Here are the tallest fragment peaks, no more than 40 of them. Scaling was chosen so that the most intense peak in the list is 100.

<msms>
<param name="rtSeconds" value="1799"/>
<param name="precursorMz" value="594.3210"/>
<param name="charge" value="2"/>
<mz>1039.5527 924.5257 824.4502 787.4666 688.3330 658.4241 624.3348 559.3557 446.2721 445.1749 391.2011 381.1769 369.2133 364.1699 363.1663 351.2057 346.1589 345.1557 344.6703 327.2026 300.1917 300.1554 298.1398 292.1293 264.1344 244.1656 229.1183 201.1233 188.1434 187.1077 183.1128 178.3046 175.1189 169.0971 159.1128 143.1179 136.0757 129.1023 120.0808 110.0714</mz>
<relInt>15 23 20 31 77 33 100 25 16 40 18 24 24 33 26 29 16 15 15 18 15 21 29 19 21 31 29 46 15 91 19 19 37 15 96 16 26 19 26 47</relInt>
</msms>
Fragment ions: 244.1656 = y2 +PK, 391.2011 = y3 +M[Oxidation], 688.3330 = y6 +PAE, 344.6703 = y6++, 187.1077 = b2 +SV, 300.1917 = b3 +L, 129.1023 = y1-H2O, 327.2026 = y3-CH4SO, 624.3348 = y6-CH4SO, 824.4502 = y8-CH4SO, 169.0971 = b2-H2O, 369.2133 = b4-H2O, 159.1128 = a2, 298.1398 = internal PAE, 445.1749 = internal PAEM[Oxidation]
Best match: SVLSLPAEM[Oxidation]PK
Estimated confidence: confident
Could also be: none close
Modified residues: oxidation on M9 | Elemental formula: C52H90N12O17S | Monoisotopic mass: 1186.6268 Da | Intensity explained: 49% | Bonds covered: 5 of 10 | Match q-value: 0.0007 | Source protein: ATP synthase subunit d, mitochondrial (O3P69_016705, A0AAW0SXV8) | Residues: 41-51 | Observed mass: 1186.627 Da

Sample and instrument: Sample: Scylla paramamosain. Digestion: trypsin. How were the spectra acquired? On Orbitrap Fusion Lumos, using HCD.